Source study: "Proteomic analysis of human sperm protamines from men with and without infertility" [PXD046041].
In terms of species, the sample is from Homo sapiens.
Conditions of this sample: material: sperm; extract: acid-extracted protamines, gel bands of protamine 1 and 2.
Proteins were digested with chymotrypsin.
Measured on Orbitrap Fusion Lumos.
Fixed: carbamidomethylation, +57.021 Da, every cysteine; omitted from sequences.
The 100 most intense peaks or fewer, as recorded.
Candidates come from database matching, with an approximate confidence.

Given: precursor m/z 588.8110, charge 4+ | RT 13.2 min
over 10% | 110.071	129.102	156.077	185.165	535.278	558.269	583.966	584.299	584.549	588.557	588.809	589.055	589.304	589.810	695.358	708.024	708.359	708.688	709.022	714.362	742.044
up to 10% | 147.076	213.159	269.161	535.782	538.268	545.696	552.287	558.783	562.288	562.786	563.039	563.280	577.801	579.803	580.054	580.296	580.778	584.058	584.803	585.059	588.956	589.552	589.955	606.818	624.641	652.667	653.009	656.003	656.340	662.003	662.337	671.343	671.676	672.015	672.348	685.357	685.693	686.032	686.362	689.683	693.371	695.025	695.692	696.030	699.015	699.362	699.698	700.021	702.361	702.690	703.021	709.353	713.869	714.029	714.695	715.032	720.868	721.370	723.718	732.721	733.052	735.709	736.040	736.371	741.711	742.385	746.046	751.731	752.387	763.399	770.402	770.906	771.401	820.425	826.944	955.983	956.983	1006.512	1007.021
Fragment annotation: 156.08: y1+ | 685.36: y11++ | 720.87: y12++ | 770.40: y13++ | 826.94: y14++ | 955.98: y16++ | 1006.51: y17++ | 671.34: y17+++ | 714.03: y18+++ | 751.73: y19+++ | 213.16: b2+ | 185.17: a2+ | 584.30: parent-H2O++++ | 584.55: parent-NH3++++ | 588.81: parent++++ | 110.07: immonium H | 584.80: parent-NH3++++ iso1 | 585.06: parent-NH3++++ iso2 | 589.06: parent++++ iso1 | 589.30: parent++++ iso2 | 589.55: parent++++ iso3 | 671.68: y17+++ iso1 | 672.02: y17+++ iso2 | 672.35: y17+++ iso3 | 714.36: y18+++ iso1 | 714.70: y18+++ iso2 | 715.03: y18+++ iso3 | 721.37: y12++ iso1 | 770.91: y13++ iso1 | 771.40: y13++ iso2 | 1007.02: y17++ iso1
Ranking:
* VLQTEELVANKQQRETKNSH, 99%
Precursor mass error: -1.9 ppm
Intensity explained: 48%
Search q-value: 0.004
Protein match: Semenogelin-1 (SEMG1, P04279)
Position in protein: 195-214
Species: Homo sapiens
Stretches of unproven order: N10-S19